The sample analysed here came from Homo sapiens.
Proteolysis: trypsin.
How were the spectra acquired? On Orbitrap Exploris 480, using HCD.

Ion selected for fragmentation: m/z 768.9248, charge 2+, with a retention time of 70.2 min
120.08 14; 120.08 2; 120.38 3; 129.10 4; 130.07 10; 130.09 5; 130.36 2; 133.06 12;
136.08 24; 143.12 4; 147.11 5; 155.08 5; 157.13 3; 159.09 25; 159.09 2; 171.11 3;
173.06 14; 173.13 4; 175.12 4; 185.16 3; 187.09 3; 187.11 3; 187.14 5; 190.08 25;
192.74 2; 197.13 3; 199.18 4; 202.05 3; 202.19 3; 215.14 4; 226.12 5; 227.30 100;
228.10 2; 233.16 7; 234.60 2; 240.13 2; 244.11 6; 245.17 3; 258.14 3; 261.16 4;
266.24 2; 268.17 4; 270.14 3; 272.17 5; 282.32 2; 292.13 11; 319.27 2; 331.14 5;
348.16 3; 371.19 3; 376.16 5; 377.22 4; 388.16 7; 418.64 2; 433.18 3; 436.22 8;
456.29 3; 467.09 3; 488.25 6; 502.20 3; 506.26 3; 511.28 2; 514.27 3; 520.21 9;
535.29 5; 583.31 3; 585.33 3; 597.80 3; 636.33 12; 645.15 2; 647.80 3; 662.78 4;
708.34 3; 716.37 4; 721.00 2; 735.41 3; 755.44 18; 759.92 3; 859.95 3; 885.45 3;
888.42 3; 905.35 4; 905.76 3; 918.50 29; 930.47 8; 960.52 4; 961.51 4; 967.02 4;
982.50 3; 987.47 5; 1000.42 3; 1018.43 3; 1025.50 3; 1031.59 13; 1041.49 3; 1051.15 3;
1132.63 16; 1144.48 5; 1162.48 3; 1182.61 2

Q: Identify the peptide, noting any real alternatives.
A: AGYLTLYGIEALPR
Conf.: firm, 99%

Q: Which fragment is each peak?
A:
mz,ion
918.50,y8
136.08,imm. Y
755.44,y7
1132.63,y10
1031.59,y9
292.13,b3
488.25,b5-H2O
272.17,y2
175.12,y1
506.26,b5
759.92,p-H2O^2+
456.29,y4
585.33,y5
371.19,int(GIEA)